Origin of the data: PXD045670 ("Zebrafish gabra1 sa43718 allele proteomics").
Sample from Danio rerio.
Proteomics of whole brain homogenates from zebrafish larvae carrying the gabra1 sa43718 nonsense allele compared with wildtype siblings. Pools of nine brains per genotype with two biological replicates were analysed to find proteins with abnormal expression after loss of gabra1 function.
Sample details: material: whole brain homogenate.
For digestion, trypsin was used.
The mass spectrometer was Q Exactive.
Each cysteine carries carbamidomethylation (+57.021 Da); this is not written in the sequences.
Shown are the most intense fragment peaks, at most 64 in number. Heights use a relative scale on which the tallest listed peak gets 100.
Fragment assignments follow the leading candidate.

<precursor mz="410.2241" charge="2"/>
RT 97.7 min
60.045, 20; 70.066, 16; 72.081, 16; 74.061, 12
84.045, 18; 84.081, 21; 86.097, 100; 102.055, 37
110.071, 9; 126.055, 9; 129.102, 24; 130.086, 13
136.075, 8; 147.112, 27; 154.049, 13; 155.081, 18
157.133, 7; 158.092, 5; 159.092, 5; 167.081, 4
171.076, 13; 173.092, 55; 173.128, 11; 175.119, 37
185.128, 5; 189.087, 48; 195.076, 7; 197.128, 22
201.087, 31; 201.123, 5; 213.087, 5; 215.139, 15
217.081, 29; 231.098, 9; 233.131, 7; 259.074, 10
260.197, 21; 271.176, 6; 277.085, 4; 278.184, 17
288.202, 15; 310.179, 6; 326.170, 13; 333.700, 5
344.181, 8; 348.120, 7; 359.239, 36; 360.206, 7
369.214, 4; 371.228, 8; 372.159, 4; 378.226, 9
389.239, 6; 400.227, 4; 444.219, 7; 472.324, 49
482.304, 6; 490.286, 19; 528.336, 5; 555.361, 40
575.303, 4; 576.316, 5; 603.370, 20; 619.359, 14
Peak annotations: 175.119 = y1 | 288.202 = y2 | 359.239 = y3 | 472.324 = y4 | 619.359 = y5 | 310.179 = y5++ | 201.087 = b2 | 348.120 = b3 | 158.092 = y1-NH3 | 271.176 = y2-NH3 | 555.361 = y5-CH4SO | 278.184 = y5-CH4SO++ | 173.092 = a2 | 378.226 = parent-CH4SO++ | 84.045 = imm(E-H2O) | 86.097 = imm(L/I) | 102.055 = imm(E)
Peptide: AEM[Oxidation]LAIR (98%)
Modified residues: oxidation on M3
Matched intensity: 46%
Species: Danio rerio
Observed mass: 818.434 Da